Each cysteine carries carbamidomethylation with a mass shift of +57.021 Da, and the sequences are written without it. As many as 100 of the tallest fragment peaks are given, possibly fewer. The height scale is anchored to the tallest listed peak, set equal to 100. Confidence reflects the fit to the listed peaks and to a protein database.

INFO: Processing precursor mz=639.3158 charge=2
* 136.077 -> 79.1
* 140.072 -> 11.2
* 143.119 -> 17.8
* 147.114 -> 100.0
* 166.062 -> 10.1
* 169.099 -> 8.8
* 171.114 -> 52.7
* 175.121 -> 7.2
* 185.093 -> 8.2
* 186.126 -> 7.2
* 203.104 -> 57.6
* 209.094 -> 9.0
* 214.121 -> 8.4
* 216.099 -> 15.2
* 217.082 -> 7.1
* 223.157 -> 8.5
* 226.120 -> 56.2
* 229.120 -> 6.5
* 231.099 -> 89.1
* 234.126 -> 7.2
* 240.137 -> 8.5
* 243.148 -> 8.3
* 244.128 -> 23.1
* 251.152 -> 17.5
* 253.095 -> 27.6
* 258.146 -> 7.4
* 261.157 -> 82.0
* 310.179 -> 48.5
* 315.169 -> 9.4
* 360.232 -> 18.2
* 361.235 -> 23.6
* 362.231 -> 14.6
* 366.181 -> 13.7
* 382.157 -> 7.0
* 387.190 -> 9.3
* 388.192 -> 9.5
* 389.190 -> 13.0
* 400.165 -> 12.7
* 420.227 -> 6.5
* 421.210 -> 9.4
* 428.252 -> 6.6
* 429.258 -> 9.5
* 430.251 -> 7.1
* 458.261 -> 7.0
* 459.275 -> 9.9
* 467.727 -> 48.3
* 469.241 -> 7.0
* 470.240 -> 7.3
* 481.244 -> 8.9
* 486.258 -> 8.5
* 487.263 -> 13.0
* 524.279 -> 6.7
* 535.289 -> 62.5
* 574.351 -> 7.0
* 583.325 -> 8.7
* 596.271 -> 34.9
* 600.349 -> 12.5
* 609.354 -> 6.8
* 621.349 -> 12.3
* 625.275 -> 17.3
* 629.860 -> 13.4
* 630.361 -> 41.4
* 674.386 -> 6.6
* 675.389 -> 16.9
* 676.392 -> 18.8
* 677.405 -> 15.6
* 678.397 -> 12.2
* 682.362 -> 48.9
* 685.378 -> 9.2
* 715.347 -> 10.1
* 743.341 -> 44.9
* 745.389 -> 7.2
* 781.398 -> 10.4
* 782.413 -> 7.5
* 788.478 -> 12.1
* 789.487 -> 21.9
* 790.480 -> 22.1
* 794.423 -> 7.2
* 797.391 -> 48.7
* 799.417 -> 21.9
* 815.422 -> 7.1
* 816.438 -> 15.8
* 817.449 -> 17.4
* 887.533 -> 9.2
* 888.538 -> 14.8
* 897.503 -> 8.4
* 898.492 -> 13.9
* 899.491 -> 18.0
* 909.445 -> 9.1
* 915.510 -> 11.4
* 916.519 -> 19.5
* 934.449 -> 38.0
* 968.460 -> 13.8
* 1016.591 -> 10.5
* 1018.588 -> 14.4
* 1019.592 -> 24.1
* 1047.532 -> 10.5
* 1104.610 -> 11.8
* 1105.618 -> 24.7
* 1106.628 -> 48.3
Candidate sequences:
  TEIHDFPQYK, 0.99
Mods: none
Matched intensity: 40%
Bonds covered: 7 of 9
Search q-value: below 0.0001
Protein: Beta-hexosaminidase (A0A8R2AJL6)
Organism: Bombyx mori
Residues the ladder does not order: T1-E2, P7-Q8
Assigned peaks: 136.077 -> imm(Y), 147.114 -> y1, 203.104 -> a2, 231.099 -> b2, 310.179 -> y2, 366.181 -> IHD internal, 400.165 -> HDF internal, 420.227 -> y3-18, 421.210 -> y3-17, 467.727 -> y7(2+), 481.244 -> b4, 535.289 -> y4, 596.271 -> b5, 682.362 -> y5, 715.347 -> a6, 743.341 -> b6, 797.391 -> y6, 934.449 -> y7, 968.460 -> b8, 1047.532 -> y8

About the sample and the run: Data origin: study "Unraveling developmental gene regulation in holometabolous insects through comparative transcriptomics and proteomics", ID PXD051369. Sample origin: Bombyx mori. Conditions of this sample: material: whole animal; time: egg, freshly laid (white); stage: egg. Enzyme: trypsin. The mass spectrometer used was Orbitrap Exploris 480, with HCD as the fragmentation method.